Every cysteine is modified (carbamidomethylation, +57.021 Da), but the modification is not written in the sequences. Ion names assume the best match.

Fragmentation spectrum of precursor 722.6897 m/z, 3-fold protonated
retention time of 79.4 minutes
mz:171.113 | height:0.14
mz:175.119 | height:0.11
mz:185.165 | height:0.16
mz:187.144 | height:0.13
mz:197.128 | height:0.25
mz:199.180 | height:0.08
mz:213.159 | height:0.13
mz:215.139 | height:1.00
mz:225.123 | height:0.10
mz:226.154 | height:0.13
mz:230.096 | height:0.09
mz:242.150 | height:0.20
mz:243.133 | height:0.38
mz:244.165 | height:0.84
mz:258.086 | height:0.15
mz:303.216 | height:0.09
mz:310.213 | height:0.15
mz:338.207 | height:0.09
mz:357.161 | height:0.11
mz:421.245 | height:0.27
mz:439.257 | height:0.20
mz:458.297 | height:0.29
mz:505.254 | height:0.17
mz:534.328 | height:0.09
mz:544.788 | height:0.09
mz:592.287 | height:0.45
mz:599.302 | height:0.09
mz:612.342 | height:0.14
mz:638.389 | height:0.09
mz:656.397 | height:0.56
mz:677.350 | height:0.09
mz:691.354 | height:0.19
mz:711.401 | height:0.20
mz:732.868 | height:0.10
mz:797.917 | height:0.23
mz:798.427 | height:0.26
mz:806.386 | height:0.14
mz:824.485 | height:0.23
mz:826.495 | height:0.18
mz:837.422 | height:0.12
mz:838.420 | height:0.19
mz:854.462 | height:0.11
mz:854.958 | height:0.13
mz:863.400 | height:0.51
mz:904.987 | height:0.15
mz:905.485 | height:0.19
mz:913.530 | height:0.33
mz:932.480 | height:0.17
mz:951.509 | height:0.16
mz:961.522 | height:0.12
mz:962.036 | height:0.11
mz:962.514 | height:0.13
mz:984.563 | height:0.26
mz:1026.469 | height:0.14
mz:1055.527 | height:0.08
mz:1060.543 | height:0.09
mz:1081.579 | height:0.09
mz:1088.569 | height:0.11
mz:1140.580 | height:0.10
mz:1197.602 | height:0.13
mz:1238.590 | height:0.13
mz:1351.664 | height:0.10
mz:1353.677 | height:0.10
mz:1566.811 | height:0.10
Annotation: y1 = 175.119 | y4 = 505.254 | y5 = 592.287 | y6 = 691.354 | y7 = 806.386 | y8 = 863.400 | y9 = 1026.469 | b11 = 1140.580
Top candidate: GAEALQKIEEAYGDVSGLCR
P(correct): 90%
Elemental formula: C91H148N26O33S; Monoisotopic mass: 2165.0423 Da; Cleavages seen: 7 of 19; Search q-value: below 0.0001; Residues the ladder does not order: G1-A11, G17-C19

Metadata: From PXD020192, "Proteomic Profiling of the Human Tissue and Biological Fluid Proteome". Source species: Homo sapiens. Conditions of this sample: material: frontal cortex; clinical group: normal. Digestion enzyme: trypsin. Spectra from Q Exactive HF, fragmentation method HCD.